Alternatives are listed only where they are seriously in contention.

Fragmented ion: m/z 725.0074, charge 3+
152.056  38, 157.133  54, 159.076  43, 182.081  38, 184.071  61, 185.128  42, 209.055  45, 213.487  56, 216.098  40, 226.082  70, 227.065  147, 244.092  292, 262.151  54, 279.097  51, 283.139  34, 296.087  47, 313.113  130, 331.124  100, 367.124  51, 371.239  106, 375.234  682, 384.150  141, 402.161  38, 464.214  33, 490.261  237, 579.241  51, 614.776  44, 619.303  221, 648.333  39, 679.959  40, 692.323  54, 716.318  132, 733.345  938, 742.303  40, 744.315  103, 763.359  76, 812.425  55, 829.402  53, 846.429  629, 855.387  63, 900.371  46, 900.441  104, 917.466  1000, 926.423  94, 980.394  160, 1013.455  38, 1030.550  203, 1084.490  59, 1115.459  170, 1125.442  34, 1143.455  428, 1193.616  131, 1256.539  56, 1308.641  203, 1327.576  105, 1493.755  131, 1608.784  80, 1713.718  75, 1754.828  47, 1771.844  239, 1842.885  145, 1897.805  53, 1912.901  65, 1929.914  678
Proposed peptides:
1. DQSAYDGKDYIALNEDLRS	99%
Molecular formula: C92H141N25O36
Precursor error: +1.5 ppm
Backbone bonds with an ion: 15 of 18
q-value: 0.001
Source protein: HLA class I histocompatibility antigen, C alpha chain (HLA-C, P10321)
Taxon: Homo sapiens
Measured neutral mass: 2172.000 Da
Order taken from the database: D1-Q2, G7-K8, R18-S19
Fragment assignments: internal IA-CO 157.13; internal SA 159.08; internal IA 185.13; a2 216.10; b2-H2O 226.08; b2-NH3 227.07; b2 244.09; y2 262.15; internal YD 279.10; b3-H2O 313.11; b3 331.12; y3 375.23; b4-H2O 384.15; b4 402.16; internal YDGK 464.21; y4 490.26; y5 619.30; y6-NH3 716.32; y6 733.35; y7-NH3 829.40; y7 846.43; y8-NH3 900.44; y8 917.47; b9 980.39; y9 1030.55; a10 1115.46; b10-H2O 1125.44; b10 1143.46; y10 1193.62; b11 1256.54; y11 1308.64; b12 1327.58; y13 1493.76; y14 1608.78; y15-NH3 1754.83; y15 1771.84; y16 1842.89; y17-NH3 1912.90; y17 1929.91

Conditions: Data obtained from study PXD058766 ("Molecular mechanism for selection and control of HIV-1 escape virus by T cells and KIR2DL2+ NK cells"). Species in the dataset: Homo sapiens and Human immunodeficiency virus 1. The study examines how HLA-C*12:02-restricted CD8+ T cells select an HIV-1 Pol escape mutant (PolV472A) and how KIR2DL2+ NK cells recognise cells infected with it. HLA class I immunopeptidomes were profiled from CD4.221-C*12:02 cells infected with wild-type NL4-3 or the PolV472A mutant virus, each sample split into odd and even HPLC fraction pools. Sample conditions: strain: CD4.221-C*12:02; material: B lymphoblastoid cells; treatment: HIV-1 NL4-3 infection; genotype: virus wild type; time: 3 days post infection; extract: HLA class I peptides (W6/32 immunoprecipitation); fraction: odd fraction pool. Prep note: protease digestion skipped. Which instrument? Q Exactive HF.